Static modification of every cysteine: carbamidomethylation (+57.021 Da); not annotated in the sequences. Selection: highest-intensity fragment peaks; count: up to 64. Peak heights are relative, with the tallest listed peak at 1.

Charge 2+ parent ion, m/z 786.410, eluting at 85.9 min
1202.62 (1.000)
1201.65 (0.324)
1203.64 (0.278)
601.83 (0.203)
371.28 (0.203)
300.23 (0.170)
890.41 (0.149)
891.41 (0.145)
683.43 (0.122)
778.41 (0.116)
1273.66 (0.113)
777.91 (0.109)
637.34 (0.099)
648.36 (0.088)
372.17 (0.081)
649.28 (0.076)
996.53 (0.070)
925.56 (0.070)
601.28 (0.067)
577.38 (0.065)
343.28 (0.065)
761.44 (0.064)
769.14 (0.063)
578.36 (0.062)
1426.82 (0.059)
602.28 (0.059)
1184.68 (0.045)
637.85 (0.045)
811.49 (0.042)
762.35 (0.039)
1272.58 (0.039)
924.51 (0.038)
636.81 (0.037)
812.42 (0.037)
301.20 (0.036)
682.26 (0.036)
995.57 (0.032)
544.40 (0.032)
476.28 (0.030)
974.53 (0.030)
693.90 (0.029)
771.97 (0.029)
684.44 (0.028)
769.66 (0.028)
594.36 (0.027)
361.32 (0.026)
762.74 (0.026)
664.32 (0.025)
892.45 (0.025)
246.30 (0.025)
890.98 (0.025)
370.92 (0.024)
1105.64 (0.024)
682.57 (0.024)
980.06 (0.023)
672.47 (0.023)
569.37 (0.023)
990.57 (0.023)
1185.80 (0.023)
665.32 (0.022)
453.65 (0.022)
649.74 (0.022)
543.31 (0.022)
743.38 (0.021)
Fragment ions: 246.30 = y2, 361.32 = y3, 476.28 = y4, 577.38 = y5, 648.36 = y6, 761.44 = y7, 890.41 = y8, 1201.65 = y11, 637.34 = y12(2+), 300.23 = b3, 371.28 = b4, 569.37 = b6, 811.49 = b8, 924.51 = b9, 995.57 = b10, 743.38 = y7-H2O, 1184.68 = y11-NH3, 664.32 = b7-H2O, 762.35 = y7 isotope, 1185.80 = y11-NH3 isotope
Peptide call: ADIAPTLEIATDDVK
Confidence: 99%
Modifications: none
Chemical formula: C68H114N16O26
Backbone bonds with an ion: 10 of 14
Residues the ladder does not order: A1-I3, P5-T6, V14-K15

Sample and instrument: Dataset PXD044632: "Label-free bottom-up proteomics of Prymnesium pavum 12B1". Organism(s): Prymnesium parvum. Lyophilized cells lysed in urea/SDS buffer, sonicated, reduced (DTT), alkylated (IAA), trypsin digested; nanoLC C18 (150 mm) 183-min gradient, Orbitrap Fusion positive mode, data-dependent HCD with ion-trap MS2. Sample conditions: strain: 12B1; material: lyophilized cell pellet; extract: tryptic peptides (urea/SDS lysate). Enzyme: trypsin. Acquisition: CID on Orbitrap Fusion. Expect fragment mass errors of up to 0.5 m/z.